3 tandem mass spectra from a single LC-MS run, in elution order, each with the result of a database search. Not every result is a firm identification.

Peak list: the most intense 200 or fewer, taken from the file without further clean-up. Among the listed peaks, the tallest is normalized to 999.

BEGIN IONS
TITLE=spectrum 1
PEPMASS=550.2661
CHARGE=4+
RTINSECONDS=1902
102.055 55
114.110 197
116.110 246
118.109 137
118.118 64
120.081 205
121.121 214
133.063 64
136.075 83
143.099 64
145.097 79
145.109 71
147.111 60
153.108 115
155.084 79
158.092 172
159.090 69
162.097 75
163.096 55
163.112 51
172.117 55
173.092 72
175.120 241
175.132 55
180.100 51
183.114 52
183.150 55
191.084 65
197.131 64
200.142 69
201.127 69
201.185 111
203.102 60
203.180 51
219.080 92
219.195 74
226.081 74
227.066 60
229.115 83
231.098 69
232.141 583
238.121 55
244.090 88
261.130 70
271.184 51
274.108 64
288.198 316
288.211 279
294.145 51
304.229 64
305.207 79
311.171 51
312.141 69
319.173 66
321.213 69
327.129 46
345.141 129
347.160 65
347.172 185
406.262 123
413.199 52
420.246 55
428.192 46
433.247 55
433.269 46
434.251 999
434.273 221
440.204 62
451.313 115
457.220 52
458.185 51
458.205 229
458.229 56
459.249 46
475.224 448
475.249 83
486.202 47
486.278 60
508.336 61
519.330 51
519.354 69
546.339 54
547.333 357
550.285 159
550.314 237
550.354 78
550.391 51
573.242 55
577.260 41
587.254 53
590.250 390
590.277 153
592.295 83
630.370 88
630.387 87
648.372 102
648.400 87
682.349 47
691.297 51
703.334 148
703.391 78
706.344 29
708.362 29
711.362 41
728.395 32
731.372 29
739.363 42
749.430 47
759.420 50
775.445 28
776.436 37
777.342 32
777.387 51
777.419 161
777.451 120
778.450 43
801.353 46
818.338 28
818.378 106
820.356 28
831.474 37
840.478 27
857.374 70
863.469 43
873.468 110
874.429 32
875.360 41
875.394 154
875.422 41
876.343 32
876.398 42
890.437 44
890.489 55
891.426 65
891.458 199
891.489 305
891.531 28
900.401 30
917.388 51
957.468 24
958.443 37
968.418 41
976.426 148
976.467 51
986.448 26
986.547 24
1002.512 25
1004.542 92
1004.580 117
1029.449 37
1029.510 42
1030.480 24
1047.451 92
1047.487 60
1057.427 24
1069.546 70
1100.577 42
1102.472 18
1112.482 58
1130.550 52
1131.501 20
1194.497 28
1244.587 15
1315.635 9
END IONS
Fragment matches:
ion	m/z
y1	175.120
y2	232.141
y3	347.172
y4	475.224
y5	590.250
y6	703.334
y7	818.378
y8	875.394
y9	976.426
y10	1047.487
y11	1194.497
b1	434.251
b2	547.333
b3	648.400
b4	777.419
b5	891.458
b6	1004.542
y1-17	158.092
y4-18	457.220
y4-17	458.205
y4-18(2+)	229.115
y8-18	857.374
y10-18	1029.449
b3-18	630.370
b4-18	759.420
b5-18	873.468
b5-17	874.429
b6-18	986.547
a1	406.262
a2	519.354
a4	749.430
a5	863.469
int. AT-28	145.097
int. AT	173.092
int. M[Oxidation]A-28	191.084
int. TE-28	203.102
int. M[Oxidation]A	219.080
int. EN-18	226.081
int. TE	231.098
int. EN	244.090
int. TEN-18	327.129
int. TEN	345.141
imm E	102.055
tag reporter	114.110
tag reporter	116.110
tag reporter	118.109
tag reporter	118.118
tag reporter	121.121
y8 M+1	876.398
Interpretation: [iTRAQ8plex]-EITENLM[Oxidation]ATGDLDQDGR (confident)
Bonds covered: 16 of 16; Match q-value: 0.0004; Protein match: Lymphocyte cytosolic protein 1 (LCP1, A0ABI7ZKA3)

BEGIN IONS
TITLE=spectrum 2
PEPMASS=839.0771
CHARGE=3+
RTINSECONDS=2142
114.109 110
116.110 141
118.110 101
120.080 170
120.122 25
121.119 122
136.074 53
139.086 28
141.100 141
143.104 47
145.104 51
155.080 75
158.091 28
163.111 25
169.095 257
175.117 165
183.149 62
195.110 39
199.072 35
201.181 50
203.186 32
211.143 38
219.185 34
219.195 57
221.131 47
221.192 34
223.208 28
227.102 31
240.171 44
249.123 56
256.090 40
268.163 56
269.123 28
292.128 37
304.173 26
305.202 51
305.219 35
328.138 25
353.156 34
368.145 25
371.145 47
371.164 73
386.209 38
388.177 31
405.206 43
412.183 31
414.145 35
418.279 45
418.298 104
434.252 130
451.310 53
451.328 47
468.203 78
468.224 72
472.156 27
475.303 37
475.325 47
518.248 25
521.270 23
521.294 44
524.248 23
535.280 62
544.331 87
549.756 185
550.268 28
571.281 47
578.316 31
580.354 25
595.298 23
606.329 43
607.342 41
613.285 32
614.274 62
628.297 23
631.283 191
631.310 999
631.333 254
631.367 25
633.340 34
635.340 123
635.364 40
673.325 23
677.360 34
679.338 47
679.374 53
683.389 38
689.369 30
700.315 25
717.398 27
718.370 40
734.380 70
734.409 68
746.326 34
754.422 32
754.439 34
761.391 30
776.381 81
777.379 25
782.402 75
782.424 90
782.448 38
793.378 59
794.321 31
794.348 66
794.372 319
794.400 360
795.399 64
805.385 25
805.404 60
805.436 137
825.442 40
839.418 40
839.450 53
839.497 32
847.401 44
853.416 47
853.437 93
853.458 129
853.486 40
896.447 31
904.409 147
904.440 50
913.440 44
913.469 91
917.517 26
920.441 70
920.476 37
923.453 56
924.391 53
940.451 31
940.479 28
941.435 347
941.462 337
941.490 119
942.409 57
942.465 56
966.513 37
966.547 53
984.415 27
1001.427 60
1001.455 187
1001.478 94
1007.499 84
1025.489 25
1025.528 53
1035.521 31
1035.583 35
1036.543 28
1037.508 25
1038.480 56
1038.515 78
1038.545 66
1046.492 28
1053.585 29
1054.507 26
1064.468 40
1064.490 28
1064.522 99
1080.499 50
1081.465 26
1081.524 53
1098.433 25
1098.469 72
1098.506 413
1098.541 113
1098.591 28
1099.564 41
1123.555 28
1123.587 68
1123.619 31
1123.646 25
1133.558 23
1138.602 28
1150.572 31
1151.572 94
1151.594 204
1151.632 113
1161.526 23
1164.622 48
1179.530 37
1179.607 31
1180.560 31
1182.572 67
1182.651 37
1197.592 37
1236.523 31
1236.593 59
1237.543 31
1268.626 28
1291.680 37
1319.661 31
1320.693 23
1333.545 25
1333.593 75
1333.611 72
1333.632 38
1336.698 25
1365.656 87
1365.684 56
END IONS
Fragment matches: no ion series assigned
Interpretation: no reliable match

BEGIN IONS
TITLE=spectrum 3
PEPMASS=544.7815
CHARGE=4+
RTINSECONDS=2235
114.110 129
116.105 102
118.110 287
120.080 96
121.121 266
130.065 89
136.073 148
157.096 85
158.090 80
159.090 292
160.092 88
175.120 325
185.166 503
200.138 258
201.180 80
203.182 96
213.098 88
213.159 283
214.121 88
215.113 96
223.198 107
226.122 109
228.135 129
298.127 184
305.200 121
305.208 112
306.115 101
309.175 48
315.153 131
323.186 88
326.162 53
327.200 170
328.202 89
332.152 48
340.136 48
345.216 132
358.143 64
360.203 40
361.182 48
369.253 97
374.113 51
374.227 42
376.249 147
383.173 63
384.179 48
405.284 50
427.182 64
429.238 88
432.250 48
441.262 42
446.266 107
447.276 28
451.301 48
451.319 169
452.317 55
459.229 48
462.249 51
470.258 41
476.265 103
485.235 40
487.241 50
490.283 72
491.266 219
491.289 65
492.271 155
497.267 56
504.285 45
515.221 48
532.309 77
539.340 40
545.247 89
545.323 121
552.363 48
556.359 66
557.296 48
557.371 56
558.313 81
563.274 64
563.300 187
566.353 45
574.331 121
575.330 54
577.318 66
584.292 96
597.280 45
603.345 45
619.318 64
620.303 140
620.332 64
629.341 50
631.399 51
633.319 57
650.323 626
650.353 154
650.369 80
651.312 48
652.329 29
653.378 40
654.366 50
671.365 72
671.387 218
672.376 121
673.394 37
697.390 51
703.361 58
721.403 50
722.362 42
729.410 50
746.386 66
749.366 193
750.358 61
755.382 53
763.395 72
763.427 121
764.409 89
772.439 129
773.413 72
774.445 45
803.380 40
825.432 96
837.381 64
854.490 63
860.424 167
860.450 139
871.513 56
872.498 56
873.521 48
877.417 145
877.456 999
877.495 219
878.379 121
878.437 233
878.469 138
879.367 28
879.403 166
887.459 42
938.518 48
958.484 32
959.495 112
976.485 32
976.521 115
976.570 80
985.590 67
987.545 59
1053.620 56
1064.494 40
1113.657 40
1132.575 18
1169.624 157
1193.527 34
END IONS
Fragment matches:
ion	m/z
y1	175.120
y4	446.266
y5	574.331
y6	671.387
y7	772.439
y8	871.513
b1	376.249
b3	620.332
b4	749.366
b6	1064.494
y1-17	158.090
y4-17	429.238
y5-17	557.296
y6-18	653.378
y6-17	654.366
y8-17	854.490
imm W	159.090
tag reporter	114.110
tag reporter	116.105
tag reporter	118.110
tag reporter	121.121
imm W M+1	160.092
y5 M+1	575.330
Interpretation: [iTRAQ8plex]-ADEEEWQIVTPQTGLR (confident)
Bonds covered: 10 of 15; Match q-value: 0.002; Protein match: Titin (TTN, A0ABI8A553)

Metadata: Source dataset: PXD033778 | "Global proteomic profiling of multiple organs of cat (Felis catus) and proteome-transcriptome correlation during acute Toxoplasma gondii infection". This sample is of Felis catus origin. Sample conditions: time: 7 days post-infection. Cleavage enzyme: trypsin. Tandem mass spectra were obtained on TripleTOF 5600.